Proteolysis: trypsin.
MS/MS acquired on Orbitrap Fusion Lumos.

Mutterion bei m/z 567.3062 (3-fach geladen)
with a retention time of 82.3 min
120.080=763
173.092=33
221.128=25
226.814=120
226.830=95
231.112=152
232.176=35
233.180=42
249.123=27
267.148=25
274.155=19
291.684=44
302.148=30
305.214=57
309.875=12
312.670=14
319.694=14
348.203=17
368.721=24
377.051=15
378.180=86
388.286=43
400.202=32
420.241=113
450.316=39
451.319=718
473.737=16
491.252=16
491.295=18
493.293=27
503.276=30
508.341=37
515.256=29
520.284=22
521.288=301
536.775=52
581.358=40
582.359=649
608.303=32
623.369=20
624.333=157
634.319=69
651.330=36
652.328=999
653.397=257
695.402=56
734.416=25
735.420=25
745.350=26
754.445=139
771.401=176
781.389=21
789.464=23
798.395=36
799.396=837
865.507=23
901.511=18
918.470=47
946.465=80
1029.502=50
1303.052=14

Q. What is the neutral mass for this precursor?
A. The calculation (m/z − 1.00728) × 3 returns 1698.897 Da.

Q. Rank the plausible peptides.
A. {"[TMTpro]-DTMFFTAMK[TMTpro]": "99%"}

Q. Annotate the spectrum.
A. 652.328 b3, 799.396 b4, 120.080 imm(F), 451.319 y1, 582.359 y2, 521.288 b2, 653.397 y3, 771.401 a4, 624.333 a3, 231.112 int. FT-H2O, 754.445 y4, 420.241 b1, 946.465 b5, 634.319 b3-H2O, 305.214 whole tag, 1029.502 b6-H2O, 918.470 a5, 291.684 y2²⁺, 173.092 int. TA, 503.276 b2-H2O, 249.123 int. FT, 493.293 a2, 221.128 int. FT-CO, 368.721 y4-H2O²⁺, 781.389 b4-H2O, 901.511 y5

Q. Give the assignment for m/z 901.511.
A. mz=901.511; ion=y5; description=the last 5 residues (FTAMK), charge 1+